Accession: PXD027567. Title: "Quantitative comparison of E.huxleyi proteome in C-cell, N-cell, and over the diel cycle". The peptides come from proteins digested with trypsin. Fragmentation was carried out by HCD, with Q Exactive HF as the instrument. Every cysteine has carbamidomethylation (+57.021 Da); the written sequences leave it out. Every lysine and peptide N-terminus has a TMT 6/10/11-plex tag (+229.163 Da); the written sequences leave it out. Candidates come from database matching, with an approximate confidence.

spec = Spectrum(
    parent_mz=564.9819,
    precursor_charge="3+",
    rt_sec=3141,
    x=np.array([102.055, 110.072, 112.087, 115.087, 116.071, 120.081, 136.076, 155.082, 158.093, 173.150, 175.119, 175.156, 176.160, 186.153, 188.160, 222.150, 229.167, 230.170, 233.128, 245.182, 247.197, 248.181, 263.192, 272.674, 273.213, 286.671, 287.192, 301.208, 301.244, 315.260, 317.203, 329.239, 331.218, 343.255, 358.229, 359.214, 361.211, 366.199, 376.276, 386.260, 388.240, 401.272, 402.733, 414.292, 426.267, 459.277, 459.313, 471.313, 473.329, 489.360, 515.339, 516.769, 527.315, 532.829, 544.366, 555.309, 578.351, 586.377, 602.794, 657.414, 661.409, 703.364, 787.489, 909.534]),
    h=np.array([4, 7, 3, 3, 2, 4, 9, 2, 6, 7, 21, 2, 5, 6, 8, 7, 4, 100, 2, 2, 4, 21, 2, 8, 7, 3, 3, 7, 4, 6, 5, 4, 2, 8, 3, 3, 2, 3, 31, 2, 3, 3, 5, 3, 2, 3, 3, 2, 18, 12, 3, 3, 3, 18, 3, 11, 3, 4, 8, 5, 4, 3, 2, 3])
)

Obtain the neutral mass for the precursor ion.
It is 1691.924 Da, since (m/z − 1.00728) × 3 gives that value.

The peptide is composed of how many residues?
Length: 11 residues.

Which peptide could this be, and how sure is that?
GREPYAEGDLK 98%

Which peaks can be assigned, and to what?
E immonium 102.055 | R-NH3 immonium 112.087 | Y immonium 136.076 | b2++ 222.150 | tag ion 230.170 | y2++ 245.182 | b3++ 286.671 | b1 287.192 | y1 376.276 | b2-NH3 426.267 | y2 489.360 | b7++ 516.769 | b3-NH3 555.309 | y3-H2O 586.377 | b9++ 602.794 | y4 661.409

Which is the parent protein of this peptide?
methionine adenosyltransferase (EHUX00137_LOCUS9426, A0A7S3RXC4), residues 445 to 455 (not unique: other genes encoding it, 4).